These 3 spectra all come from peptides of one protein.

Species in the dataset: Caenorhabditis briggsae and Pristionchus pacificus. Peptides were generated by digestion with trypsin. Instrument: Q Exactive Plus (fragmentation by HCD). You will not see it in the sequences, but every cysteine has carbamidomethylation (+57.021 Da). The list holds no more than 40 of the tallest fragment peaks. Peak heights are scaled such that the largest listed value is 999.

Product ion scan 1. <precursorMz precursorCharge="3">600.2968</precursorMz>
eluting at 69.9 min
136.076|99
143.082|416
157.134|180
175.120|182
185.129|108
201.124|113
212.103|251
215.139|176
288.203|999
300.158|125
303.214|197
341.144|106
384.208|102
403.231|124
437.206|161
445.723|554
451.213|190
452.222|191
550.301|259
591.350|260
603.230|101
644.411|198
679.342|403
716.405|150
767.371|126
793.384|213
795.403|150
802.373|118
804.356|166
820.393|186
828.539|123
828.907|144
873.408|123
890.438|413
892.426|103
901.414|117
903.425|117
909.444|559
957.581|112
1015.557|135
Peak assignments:
m/z 288.203: y2
m/z 909.444: b9
m/z 445.723: y7^2+
m/z 143.082: b2
m/z 890.438: y7
m/z 679.342: y5
m/z 550.301: y4
m/z 212.103: internal NP
m/z 793.384: y6
m/z 820.393: y14-NH3^2+
m/z 175.120: y1
m/z 437.206: y7-NH3^2+
m/z 795.403: b8
m/z 828.907: y14^2+
m/z 403.231: y3
m/z 873.408: y7-NH3
m/z 201.124: internal SL
m/z 341.144: b4-H2O
m/z 892.426: b9-NH3
Rank 1: AAESVHSLNPNEFDIR
Confidence in the match: very high

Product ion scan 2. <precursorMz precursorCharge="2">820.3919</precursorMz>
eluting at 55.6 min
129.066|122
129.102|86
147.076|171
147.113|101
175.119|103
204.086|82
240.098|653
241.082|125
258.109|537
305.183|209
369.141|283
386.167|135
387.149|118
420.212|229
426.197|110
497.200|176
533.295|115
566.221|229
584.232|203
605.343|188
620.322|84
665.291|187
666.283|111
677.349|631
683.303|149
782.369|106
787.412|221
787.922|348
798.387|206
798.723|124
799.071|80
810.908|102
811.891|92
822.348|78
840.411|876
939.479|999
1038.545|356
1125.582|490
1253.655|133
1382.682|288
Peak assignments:
m/z 939.479: y9
m/z 840.411: y8
m/z 240.098: b2-H2O
m/z 677.349: y7
m/z 258.109: b2
m/z 1125.582: y11
m/z 1038.545: y10
m/z 1382.682: y13
m/z 369.141: b3-H2O
m/z 420.212: y4
m/z 305.183: y3
m/z 584.232: b5-H2O
m/z 497.200: b4-H2O
m/z 683.303: b6-H2O
m/z 386.167: internal QEQ
m/z 241.082: b2-NH3
m/z 387.149: b3
m/z 533.295: y5
m/z 782.369: b7-H2O
m/z 147.113: y1
m/z 129.102: y1-H2O
m/z 620.322: y6
Rank 1: EQEQSVVYGSIDTGK
Confidence in the match: very high

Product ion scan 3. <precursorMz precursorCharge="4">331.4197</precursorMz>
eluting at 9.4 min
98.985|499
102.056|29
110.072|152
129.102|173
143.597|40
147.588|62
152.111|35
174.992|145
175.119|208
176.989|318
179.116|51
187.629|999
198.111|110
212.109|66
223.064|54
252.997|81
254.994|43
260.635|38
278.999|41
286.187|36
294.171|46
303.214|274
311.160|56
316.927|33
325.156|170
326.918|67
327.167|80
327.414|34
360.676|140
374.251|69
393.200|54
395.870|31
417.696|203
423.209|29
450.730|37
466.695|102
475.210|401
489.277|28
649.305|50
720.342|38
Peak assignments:
m/z 187.629: y3^2+
m/z 475.210: b8^2+
m/z 303.214: y2
m/z 175.119: y1
m/z 417.696: b7^2+
m/z 325.156: b5^2+
m/z 110.072: immonium H
m/z 360.676: b6^2+
m/z 466.695: b8-NH3^2+
m/z 327.167: precursor-NH3^4+
m/z 374.251: y3
m/z 326.918: precursor-H2O^4+
m/z 212.109: b3^2+
m/z 147.588: b2^2+
m/z 393.200: y7-H2O^2+
m/z 179.116: y3-NH3^2+
m/z 649.305: b5
m/z 294.171: b2
m/z 143.597: y2-NH3^2+
m/z 260.635: b4^2+
m/z 720.342: b6
m/z 450.730: y8^2+
m/z 286.187: y2-NH3
m/z 152.111: y2^2+
m/z 395.870: y10^3+
m/z 423.209: b3
m/z 102.056: immonium E
m/z 489.277: y4
Rank 1: HREPEANDAKR
Confidence in the match: very high

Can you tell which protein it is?
Clu-1 (WBGene00090492, A0A2A6BQ33, Pristionchus pacificus).

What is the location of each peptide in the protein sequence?
EQEQSVVYGSIDTGK (523-537), AAESVHSLNPNEFDIR (695-710), HREPEANDAKR (921-931).

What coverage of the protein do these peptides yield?
A total of 42 of 1239 residues (3%).